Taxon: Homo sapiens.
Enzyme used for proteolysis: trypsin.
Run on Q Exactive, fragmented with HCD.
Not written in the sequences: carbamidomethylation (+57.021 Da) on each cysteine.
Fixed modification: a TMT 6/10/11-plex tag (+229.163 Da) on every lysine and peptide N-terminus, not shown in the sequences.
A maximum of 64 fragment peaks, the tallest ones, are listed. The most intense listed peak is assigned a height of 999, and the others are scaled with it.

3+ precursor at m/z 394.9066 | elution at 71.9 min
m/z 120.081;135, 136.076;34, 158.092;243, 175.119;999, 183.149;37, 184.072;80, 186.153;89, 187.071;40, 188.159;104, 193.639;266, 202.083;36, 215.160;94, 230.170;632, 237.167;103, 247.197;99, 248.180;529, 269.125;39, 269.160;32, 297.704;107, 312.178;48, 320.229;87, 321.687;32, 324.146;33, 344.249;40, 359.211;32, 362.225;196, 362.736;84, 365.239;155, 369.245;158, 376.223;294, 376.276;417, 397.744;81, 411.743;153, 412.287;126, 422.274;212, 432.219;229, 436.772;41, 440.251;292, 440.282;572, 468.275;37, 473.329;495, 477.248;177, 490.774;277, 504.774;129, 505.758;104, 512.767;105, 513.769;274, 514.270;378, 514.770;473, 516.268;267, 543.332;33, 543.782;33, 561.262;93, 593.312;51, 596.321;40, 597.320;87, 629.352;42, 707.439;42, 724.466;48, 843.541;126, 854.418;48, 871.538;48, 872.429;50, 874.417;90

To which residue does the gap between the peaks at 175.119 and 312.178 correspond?
With a residue mass of 137.059, histidine (H) matches the gap of 137.059.

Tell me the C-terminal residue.
R, arginine.

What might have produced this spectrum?
1. RAPIGFHR (firm, 99%)

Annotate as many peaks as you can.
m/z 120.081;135 [immonium F], 136.076;34 [?], 158.092;243 [y1-NH3], 175.119;999 [y1], 183.149;37 [?], 184.072;80 [?], 186.153;89 [?], 187.071;40 [?], 188.159;104 [?], 193.639;266 [b1(2+)], 202.083;36 [?], 215.160;94 [?], 230.170;632 [intact tag], 237.167;103 [?], 247.197;99 [?], 248.180;529 [?], 269.125;39 [?], 269.160;32 [?], 297.704;107 [?], 312.178;48 [y2], 320.229;87 [?], 321.687;32 [?], 324.146;33 [?], 344.249;40 [?], 359.211;32 [?], 362.225;196 [?], 362.736;84 [b5(2+)], 365.239;155 [?], 369.245;158 [?], 376.223;294 [?], 376.276;417 [?], 397.744;81 [?], 411.743;153 [?], 412.287;126 [?], 422.274;212 [?], 432.219;229 [?], 436.772;41 [?], 440.251;292 [?], 440.282;572 [b2-NH3], 468.275;37 [?], 473.329;495 [?], 477.248;177 [?], 490.774;277 [?], 504.774;129 [?], 505.758;104 [?], 512.767;105 [?], 513.769;274 [?], 514.270;378 [?], 514.770;473 [?], 516.268;267 [y4], 543.332;33 [?], 543.782;33 [?], 561.262;93 [?], 593.312;51 [?], 596.321;40 [?], 597.320;87 [?], 629.352;42 [y5], 707.439;42 [b5-NH3], 724.466;48 [b5], 843.541;126 [a6], 854.418;48 [?], 871.538;48 [b6], 872.429;50 [?], 874.417;90 [?]

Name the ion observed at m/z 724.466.
Peak at m/z 724.466, assigned b5: the first 5 residues (RAPIG), charge 1+.